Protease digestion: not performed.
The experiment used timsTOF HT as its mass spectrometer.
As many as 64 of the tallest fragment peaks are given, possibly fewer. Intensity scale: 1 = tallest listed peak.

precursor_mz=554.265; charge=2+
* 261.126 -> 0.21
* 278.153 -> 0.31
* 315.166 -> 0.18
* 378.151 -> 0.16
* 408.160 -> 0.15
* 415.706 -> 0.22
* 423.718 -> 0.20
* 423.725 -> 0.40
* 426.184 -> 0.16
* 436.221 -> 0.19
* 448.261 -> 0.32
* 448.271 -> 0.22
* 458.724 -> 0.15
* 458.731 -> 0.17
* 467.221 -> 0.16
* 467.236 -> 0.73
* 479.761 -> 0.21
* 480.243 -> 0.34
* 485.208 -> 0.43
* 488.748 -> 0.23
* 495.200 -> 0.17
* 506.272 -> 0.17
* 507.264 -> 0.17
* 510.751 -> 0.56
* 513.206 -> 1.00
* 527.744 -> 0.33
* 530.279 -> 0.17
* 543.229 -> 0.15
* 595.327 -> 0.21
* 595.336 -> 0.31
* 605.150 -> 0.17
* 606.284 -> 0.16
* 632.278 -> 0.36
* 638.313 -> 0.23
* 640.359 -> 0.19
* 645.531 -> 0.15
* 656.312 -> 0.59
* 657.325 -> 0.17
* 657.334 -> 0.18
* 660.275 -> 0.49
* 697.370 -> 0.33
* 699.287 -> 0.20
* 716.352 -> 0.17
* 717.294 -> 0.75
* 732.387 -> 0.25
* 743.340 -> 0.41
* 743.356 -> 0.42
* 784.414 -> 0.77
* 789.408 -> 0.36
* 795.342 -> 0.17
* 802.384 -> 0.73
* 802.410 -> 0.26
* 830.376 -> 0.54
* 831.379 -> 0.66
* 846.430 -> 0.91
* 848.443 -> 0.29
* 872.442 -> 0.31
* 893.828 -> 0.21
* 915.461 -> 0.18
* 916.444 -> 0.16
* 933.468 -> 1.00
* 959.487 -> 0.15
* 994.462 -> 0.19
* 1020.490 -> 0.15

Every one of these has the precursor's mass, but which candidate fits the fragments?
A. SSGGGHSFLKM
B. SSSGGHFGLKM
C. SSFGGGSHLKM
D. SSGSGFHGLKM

Result: B, SSSGGHFGLKM. Matched b and y ion counts: 7 for A, 15 for B, 7 for C and 11 for D.

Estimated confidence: high
Identified fragments:
y9: 933.468
b6: 513.206
y8: 846.430
b8: 717.294
y9++: 467.236
a9: 802.384
y10++: 510.751
b9: 830.376
b7: 660.275
a6: 485.208
y7: 789.408
a7: 632.278
y4: 448.261
y2: 278.153
y6: 732.387
y2-NH3: 261.126
y5: 595.327
y8++: 423.718
b8-H2O: 699.287
y9-H2O: 915.461
b6-H2O: 495.200
y9-NH3: 916.444
y9-NH3++: 458.724
y10: 1020.490